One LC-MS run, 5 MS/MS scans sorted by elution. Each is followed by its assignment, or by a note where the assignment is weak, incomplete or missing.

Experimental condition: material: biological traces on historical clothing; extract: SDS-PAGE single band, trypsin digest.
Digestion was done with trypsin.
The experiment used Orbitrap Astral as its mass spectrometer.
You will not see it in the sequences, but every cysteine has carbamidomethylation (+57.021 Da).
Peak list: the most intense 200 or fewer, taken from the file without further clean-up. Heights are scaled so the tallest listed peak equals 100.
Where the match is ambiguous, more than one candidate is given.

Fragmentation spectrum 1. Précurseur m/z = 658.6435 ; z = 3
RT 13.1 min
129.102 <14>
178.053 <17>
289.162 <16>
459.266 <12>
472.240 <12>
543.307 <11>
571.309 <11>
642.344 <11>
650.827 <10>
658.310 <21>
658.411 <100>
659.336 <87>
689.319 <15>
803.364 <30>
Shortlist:
#1 DKEVVAAEGNGTNDDAVNR - 0.90
Mods: none
Explained intensity: 29%
Fragment assignments: 289.162 (y2) | 459.266 (y4) | 689.319 (y6) | 803.364 (y7) | 472.240 (b4) | 571.309 (b5) | 642.344 (b6)

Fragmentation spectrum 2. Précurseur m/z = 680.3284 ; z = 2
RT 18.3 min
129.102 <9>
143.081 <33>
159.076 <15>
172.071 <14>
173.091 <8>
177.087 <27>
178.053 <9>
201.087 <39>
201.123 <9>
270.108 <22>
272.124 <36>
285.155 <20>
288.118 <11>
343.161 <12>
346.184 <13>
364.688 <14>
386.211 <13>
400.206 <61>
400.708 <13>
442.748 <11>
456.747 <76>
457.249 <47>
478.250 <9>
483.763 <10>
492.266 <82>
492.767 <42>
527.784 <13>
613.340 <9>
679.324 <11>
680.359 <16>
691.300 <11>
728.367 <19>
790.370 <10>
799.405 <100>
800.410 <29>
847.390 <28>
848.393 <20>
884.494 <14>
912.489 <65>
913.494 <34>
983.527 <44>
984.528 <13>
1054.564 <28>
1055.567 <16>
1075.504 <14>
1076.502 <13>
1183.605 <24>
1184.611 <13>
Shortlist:
#1 NGLEVGVETDGNR - 0.90
Mods: none
Explained intensity: 12%
Fragment assignments: 346.184 (y3) | 691.300 (y6) | 790.370 (y7) | 847.390 (y8) | 1075.504 (y10) | 172.071 (b2) | 285.155 (b3) | 848.393 (y8 M+1) | 1076.502 (y10 M+1)

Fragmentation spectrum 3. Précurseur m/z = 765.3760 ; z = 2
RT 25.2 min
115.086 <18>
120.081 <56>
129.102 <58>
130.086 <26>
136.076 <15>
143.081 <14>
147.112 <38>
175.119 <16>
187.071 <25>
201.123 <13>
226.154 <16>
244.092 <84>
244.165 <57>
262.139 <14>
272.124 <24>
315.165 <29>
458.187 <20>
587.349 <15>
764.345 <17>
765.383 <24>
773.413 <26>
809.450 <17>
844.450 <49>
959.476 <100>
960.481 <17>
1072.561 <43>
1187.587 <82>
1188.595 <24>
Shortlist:
#1 DAGVDIDAGEALVER - 0.99
Mods: none
Explained intensity: 56%
Fragment assignments: 175.119 (y1) | 587.349 (y5) | 773.413 (y7) | 844.450 (y8) | 959.476 (y9) | 1072.561 (y10) | 1187.587 (y11) | 187.071 (b2) | 244.092 (b3) | 458.187 (b5) | 272.124 (int. GVD) | 960.481 (y9 M+1) | 1188.595 (y11 M+1)

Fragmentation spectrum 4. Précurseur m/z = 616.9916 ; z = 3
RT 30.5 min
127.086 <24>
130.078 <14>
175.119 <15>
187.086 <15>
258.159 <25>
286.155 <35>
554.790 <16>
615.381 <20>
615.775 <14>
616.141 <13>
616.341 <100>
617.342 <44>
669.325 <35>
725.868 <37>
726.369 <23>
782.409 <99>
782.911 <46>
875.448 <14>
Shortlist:
#1 VWILNDIYVAEDSRR - 0.90
Mods: none
Explained intensity: 59%
Fragment assignments: 175.119 (y1) | 554.790 (y9²⁺) | 669.325 (y11²⁺) | 725.868 (y12²⁺) | 782.409 (y13²⁺) | 875.448 (y14²⁺) | 286.155 (b2) | 258.159 (a2) | 726.369 (y12²⁺ M+1) | 782.911 (y13²⁺ M+1)

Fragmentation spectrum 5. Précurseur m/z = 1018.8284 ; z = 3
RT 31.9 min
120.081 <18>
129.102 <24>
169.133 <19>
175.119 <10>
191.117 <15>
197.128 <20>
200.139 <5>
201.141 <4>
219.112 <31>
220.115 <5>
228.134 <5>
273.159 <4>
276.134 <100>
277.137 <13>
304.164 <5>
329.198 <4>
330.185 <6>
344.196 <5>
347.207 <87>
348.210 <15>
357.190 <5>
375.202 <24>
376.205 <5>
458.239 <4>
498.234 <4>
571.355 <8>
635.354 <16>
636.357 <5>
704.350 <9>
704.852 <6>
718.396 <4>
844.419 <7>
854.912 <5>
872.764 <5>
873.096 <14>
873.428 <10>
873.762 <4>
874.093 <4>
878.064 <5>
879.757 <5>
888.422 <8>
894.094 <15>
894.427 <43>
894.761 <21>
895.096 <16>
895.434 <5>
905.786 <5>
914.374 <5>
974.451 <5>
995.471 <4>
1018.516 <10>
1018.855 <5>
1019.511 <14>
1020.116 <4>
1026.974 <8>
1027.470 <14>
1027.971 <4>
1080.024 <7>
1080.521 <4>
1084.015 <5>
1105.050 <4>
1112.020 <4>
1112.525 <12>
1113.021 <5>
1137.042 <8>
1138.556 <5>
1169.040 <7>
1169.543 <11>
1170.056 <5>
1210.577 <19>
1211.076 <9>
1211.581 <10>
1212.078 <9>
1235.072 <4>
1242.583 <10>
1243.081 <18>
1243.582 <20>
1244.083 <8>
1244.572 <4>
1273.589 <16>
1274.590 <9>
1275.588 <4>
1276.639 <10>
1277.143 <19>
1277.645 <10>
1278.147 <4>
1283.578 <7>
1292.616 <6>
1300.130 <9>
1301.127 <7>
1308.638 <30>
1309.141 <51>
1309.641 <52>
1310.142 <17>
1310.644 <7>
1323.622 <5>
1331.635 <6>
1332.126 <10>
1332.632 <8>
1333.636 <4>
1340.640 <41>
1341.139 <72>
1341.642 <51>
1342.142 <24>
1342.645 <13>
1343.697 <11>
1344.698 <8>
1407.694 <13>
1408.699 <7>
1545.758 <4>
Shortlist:
#1 FAGVPVFNGLTDEYHPTQM(+15.99)LADVLTM(+15.99)R - 0.45
#2 FAGVPVFNGLTDEYHPTQM(+15.99)IADVLTM(+15.99)R - 0.45
I/L variants: identical fragment masses.
Fragment assignments for the leading candidate: 175.119 (y1) | 635.354 (y5) | 1407.694 (y12) | 704.350 (y12²⁺) | 1026.974 (y17²⁺) | 1112.020 (y19²⁺) | 1169.040 (y20²⁺) | 1242.583 (y21²⁺) | 1340.640 (y23²⁺) | 219.112 (b2) | 276.134 (b3) | 375.202 (b4) | 718.396 (b7) | 571.355 (y5-CH4SO) | 1343.697 (y12-CH4SO) | 1080.024 (y19-CH4SO²⁺) | 1137.042 (y20-CH4SO²⁺) | 1210.577 (y21-CH4SO²⁺) | 1308.638 (y23-CH4SO²⁺) | 1331.635 (y23-H2O²⁺) | 357.190 (b4-H2O) | 191.117 (a2) | 347.207 (a4) | 169.133 (int. VP-CO) | 197.128 (int. VP) | 228.134 (int. AGV) | 344.196 (int. PVF) | 458.239 (int. PVFN) | 120.081 (imm F) | 220.115 (b2 M+1) | 277.137 (b3 M+1) | 348.210 (a4 M+1) | 376.205 (b4 M+1) | 636.357 (y5 M+1) | 704.852 (y12²⁺ M+1) | 1027.470 (y17²⁺ M+1) | 1027.971 (y17²⁺ M+2) | 1080.521 (y19-CH4SO²⁺ M+1) | 1169.543 (y20²⁺ M+1) | 1211.076 (y21-CH4SO²⁺ M+1) | 1211.581 (y21-CH4SO²⁺ M+2) | 1212.078 (y21-CH4SO²⁺ M+3) | 1243.081 (y21²⁺ M+1) | 1243.582 (y21²⁺ M+2) | 1244.083 (y21²⁺ M+3) | 1309.141 (y23-CH4SO²⁺ M+1) | 1309.641 (y23-CH4SO²⁺ M+2) | 1310.142 (y23-CH4SO²⁺ M+3) | 1332.126 (y23-H2O²⁺ M+1) | 1332.632 (y23-H2O²⁺ M+2) | 1341.139 (y23²⁺ M+1) | 1341.642 (y23²⁺ M+2) | 1342.142 (y23²⁺ M+3) | 1344.698 (y12-CH4SO M+1) | 1408.699 (y12 M+1)